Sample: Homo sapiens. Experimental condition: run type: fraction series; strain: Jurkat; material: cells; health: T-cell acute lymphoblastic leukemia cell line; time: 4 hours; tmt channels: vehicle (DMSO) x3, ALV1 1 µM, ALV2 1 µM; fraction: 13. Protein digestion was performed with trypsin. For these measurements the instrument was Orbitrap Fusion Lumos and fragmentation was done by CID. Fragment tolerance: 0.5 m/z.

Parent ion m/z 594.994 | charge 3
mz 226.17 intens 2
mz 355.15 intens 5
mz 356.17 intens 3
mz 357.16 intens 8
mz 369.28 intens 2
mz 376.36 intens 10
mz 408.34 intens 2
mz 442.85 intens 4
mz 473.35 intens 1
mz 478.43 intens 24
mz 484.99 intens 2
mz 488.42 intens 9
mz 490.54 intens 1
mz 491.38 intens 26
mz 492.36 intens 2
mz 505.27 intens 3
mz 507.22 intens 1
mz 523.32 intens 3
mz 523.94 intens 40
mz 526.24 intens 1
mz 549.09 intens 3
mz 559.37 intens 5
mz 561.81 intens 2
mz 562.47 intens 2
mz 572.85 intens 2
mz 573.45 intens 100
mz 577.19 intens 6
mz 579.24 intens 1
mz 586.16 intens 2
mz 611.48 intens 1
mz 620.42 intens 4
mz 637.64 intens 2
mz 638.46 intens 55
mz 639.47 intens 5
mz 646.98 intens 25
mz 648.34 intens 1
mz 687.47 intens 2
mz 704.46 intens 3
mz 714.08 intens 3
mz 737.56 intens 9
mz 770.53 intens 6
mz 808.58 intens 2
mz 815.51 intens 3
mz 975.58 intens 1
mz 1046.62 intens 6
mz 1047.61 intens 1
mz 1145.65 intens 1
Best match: [+229.1629]-LC[+57.0215]ALQC[+57.0215]AVFDK[+229.1629] [99%]
Elemental formula: C73[13C]8H133N17[15N]2O21S2 | Monoisotopic mass: 1781.9574 Da | Matched intensity: 78% | Backbone bonds with an ion: 7 of 10 | Protein match: Activating transcription factor 7-interacting protein 1 (ATF7IP, Q6VMQ6) | Protein positions: 607-617
Peak annotations:
ion	m/z
y4++	369.28
y1	376.36
y6++	484.99
b6++	488.42
y2	491.38
y2 iso1	492.36
b7++	523.94
y7++	549.09
b8++	573.45
y3-H2O	620.42
y3	638.46
y3 iso1	639.47
b9++	646.98
b4	687.47
b10++	704.46
y4	737.56
y5	808.58
b5	815.51
b6	975.58
b7	1046.62
b7 iso1	1047.61
b8	1145.65